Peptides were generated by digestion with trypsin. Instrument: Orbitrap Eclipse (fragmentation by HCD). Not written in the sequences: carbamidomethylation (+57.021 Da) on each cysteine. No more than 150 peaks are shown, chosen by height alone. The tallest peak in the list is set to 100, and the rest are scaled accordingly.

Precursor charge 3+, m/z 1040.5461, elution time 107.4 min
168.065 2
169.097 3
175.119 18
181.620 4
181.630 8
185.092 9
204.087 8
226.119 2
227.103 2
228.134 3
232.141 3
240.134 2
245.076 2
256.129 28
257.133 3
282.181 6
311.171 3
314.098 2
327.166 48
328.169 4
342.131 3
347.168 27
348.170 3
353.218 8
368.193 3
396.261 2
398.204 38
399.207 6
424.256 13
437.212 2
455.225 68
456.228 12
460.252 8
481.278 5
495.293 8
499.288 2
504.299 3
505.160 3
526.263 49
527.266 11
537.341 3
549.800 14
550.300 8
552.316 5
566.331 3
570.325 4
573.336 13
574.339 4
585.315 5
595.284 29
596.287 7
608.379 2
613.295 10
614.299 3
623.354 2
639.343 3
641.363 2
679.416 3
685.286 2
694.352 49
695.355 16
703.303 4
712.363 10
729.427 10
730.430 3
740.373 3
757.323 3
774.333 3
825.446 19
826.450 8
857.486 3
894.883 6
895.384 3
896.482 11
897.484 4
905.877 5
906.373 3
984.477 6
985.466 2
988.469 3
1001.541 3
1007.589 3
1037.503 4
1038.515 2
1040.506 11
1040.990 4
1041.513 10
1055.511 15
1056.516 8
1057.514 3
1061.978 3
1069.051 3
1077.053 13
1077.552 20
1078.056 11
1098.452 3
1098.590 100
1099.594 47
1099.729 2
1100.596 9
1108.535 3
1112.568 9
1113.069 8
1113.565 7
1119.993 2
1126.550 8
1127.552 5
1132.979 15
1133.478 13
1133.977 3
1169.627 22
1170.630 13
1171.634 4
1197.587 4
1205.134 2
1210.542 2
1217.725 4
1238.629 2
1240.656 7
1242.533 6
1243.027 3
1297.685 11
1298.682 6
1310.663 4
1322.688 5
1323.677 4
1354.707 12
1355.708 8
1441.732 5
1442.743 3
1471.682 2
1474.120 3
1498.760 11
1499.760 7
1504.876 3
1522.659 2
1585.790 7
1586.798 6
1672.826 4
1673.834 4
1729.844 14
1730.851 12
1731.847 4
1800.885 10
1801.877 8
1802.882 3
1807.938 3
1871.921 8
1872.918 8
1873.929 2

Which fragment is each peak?
- y1+ +R, 175.119
- y3+ +GD, 347.168
- y4+ +I, 460.252
- y5+ +L, 573.336
- y7+ +GV, 729.427
- y8+ +Q, 857.486
- y10+ +GS, 1001.541
- y11+ +P, 1098.590
- y11++, 549.800
- y12+ +A, 1169.627
- y12++, 585.315
- y13+ +A, 1240.656
- y14+ +G, 1297.685
- y15+ +G, 1354.707
- y16+ +S, 1441.732
- y17+ +G, 1498.760
- y18+ +S, 1585.790
- y19+ +S, 1672.826
- y20+ +G, 1729.844
- y21+ +A, 1800.885
- y22+ +A, 1871.921
- y25++ +PAL, 1077.053
- y26++ +A, 1112.568
- b2+ +[Acetyl]-AA, 185.092
- b3+ +A, 256.129
- b4+ +A, 327.166
- b5+ +A, 398.204
- b6+ +G, 455.225
- b7+ +A, 526.263
- b8+ +S, 613.295
- b9+ +V, 712.363
- b10+ +L, 825.446
- b11+ +A, 896.482
- b6-H2O+, 437.212
- b8-H2O+, 595.284
- b9-H2O+, 694.352
- a3+, 228.134
- int AP, 169.097
- int APG, 226.119
- int AAP, 240.134
- int PAL, 282.181
- int AAPA, 311.171
- int LAAP, 353.218
- int PALAA, 424.256
- int PALAAG, 481.278
- b3+ iso1, 257.133
- b4+ iso1, 328.169
- y3+ iso1, 348.170
- b5+ iso1, 399.207
- b6+ iso1, 456.228
- b7+ iso1, 527.266
- y11++ iso1, 550.300
- y5+ iso1, 574.339
- b8-H2O+ iso1, 596.287
- b8+ iso1, 614.299
- b9-H2O+ iso1, 695.355
- y7+ iso1, 730.430
- b10+ iso1, 826.450
- b11+ iso1, 897.484
- y25++ iso1, 1077.552
- y25++ iso2, 1078.056
- y11+ iso1, 1099.594
- y11+ iso2, 1100.596
- y26++ iso1, 1113.069
- y26++ iso2, 1113.565
- y12+ iso1, 1170.630
- y12+ iso2, 1171.634
- y14+ iso1, 1298.682
- y15+ iso1, 1355.708
- y16+ iso1, 1442.743
- y17+ iso1, 1499.760
- y18+ iso1, 1586.798
- y19+ iso1, 1673.834
- y20+ iso1, 1730.851
- y20+ iso2, 1731.847
- y21+ iso1, 1801.877
- y21+ iso2, 1802.882
- y22+ iso1, 1872.918
- y22+ iso2, 1873.929

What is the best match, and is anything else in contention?
1. [Acetyl]-AAAAAGASVLAAPALAAGSSGSGGAAPGSQGVLIGDR	0.99

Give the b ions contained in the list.
b2, b3, b4, b5, b6, b7, b8, b9, b10 and b11.

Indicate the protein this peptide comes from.
Cyclin-L2 isoform X2 (Ccnl2, A0A9J7JDF3), residues 2 to 38 (other genes whose proteins hold it: 1).

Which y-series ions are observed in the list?
y1, y3, y4, y5, y7, y8, y10, y11, y12, y13, y14, y15, y16, y17, y18, y19, y20, y21, y22, y25 and y26.